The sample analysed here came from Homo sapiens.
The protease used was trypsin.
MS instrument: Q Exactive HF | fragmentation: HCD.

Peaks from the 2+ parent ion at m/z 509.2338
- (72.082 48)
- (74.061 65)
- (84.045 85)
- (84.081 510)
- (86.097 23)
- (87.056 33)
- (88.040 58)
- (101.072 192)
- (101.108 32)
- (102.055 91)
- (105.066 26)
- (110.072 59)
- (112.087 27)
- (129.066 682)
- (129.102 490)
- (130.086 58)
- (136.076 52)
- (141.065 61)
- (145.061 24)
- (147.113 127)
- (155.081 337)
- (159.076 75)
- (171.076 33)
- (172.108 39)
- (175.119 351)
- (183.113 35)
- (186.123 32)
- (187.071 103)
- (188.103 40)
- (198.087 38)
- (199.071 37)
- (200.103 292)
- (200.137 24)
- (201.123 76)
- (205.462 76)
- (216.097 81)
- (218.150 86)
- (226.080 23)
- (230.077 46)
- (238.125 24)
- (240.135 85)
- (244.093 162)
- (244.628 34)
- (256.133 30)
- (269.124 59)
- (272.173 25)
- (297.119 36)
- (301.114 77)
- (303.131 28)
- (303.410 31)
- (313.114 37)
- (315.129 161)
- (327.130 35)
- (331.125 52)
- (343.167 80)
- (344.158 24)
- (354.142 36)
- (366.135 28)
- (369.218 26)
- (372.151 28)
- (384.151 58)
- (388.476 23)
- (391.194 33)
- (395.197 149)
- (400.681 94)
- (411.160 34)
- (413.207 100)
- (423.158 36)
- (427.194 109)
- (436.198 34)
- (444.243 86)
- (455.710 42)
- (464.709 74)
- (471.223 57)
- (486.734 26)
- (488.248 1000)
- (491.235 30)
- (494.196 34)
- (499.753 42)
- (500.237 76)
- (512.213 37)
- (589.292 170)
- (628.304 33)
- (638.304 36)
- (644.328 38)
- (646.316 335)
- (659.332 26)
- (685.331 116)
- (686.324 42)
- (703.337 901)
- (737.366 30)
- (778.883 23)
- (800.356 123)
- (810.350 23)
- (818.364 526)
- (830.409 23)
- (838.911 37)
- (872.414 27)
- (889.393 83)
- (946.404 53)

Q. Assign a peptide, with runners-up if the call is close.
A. AGADGGTPTDR
Est. probability: 0.99
Alternative assignments: none found

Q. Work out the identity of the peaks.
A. 74.061 T immonium; 88.040 D immonium; 101.072 a2; 112.087 R-NH3 immonium; 129.066 b2; 141.065 GT-H2O internal; 159.076 GT internal; 172.108 a3; 175.119 y1; 187.071 AD internal; 198.087 GGT-H2O internal; 200.103 b3; 216.097 GGT internal; 230.077 DGG internal; 244.093 GAD internal; 297.119 b4-H2O; 301.114 GADG internal; 315.129 b4; 331.125 DGGT internal; 343.167 y7-H2O++; 344.158 a5; 354.142 b5-H2O; 372.151 b5; 391.194 y3; 400.681 y8-H2O++; 411.160 b6-H2O; 436.198 y9-H2O++; 464.709 y10-H2O++; 471.223 y4-NH3; 488.248 y4; 512.213 b7-H2O; 589.292 y5; 628.304 y6-H2O; 646.316 y6; 685.331 y7-H2O; 703.337 y7; 800.356 y8-H2O; 818.364 y8; 889.393 y9

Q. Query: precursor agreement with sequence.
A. The error is +0.7 ppm relative to the theoretical m/z of 509.2334.